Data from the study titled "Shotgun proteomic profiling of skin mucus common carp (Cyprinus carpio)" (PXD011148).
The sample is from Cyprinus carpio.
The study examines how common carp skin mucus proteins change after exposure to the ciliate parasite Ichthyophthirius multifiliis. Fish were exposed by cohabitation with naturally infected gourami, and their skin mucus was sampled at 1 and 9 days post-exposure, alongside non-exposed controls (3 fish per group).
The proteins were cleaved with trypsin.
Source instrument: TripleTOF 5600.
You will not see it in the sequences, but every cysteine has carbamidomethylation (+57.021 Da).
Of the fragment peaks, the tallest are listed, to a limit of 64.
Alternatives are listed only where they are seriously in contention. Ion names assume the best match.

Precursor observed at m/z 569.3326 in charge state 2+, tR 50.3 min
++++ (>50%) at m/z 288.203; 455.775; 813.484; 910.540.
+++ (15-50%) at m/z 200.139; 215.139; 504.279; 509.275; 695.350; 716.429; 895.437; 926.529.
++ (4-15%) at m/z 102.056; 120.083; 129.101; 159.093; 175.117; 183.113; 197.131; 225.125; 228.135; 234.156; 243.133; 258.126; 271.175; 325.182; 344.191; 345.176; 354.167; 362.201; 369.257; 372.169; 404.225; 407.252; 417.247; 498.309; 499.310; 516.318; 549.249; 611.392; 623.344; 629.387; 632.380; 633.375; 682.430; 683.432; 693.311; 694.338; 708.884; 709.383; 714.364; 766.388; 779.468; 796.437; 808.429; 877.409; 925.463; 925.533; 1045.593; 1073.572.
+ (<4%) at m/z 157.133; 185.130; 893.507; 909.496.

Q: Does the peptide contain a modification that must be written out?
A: Negative.

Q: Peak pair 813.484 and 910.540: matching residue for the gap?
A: They sit 97.056 apart, and that matches proline (P) (residue mass 97.053).

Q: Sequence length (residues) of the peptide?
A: Length: 10 residues.

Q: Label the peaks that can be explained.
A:
y1: 175.117
y2: 288.203
y3: 417.247
y4: 516.318
y5: 629.387
y6: 716.429
y7: 813.484
y7++: 407.252
y8: 910.540
y8++: 455.775
b2: 228.135
b3: 325.182
b5: 509.275
y2-NH3: 271.175
y4-H2O: 498.309
y5-H2O: 611.392
y8-NH3: 893.507
b4-H2O: 404.225
a2: 200.139
int EL-CO: 215.139
int EL-H2O: 225.125
int EL: 243.133
int PPSLVE: 623.344
E immonium: 102.056

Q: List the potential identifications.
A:
- NLPPSLVELR | very strong

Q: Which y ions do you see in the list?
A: y1, y2, y3, y4, y5, y6, y7 and y8.

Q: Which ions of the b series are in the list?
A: b2, b3 and b5.